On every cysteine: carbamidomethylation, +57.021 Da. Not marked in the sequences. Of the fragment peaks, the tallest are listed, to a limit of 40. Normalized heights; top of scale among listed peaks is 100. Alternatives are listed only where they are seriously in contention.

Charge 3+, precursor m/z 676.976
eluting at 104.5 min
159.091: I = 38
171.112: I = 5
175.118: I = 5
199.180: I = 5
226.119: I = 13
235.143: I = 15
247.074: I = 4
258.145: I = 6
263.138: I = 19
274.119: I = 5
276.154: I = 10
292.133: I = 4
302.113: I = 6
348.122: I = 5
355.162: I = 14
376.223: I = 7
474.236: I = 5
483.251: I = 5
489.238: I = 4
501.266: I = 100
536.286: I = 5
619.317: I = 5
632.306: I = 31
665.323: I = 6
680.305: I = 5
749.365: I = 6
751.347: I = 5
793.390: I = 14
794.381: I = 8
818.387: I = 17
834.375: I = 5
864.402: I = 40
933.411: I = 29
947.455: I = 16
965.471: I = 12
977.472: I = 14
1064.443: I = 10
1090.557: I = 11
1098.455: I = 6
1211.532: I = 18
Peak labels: 159.091 is imm W, 171.112 is b2+, 226.119 is int PQ, 247.074 is int MD, 258.145 is y2-H2O+, 274.119 is int DW-CO, 276.154 is y2+, 302.113 is int DW, 348.122 is int TMD, 355.162 is int PQE, 474.236 is b10-H2O++, 483.251 is y4-H2O+, 501.266 is y4+, 536.286 is b5+, 632.306 is y5+, 665.323 is b6+, 793.390 is b8+, 818.387 is y6+, 933.411 is y7+, 947.455 is b10-H2O+, 965.471 is b10+, 1064.443 is y8+, 1211.532 is b12+
Call: IGEVHEGAATMDWMPQEK
Reliability: confident
Explained intensity: 69%
Taxon: Aquifex aeolicus

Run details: Biological source: Aquifex aeolicus. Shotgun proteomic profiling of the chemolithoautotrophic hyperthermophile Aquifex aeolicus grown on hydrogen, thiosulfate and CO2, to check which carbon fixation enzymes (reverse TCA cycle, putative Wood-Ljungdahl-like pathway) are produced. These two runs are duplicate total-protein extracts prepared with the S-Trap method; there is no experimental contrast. Sample conditions: strain: VF5; material: cells; medium: SME mineral medium with thiosulfate under H2/CO2; time: late exponential phase; extract: total protein extract (5% SDS), S-Trap digestion. Proteins were proteolysed with trypsin. Instrument = Q Exactive; fragmentation = HCD.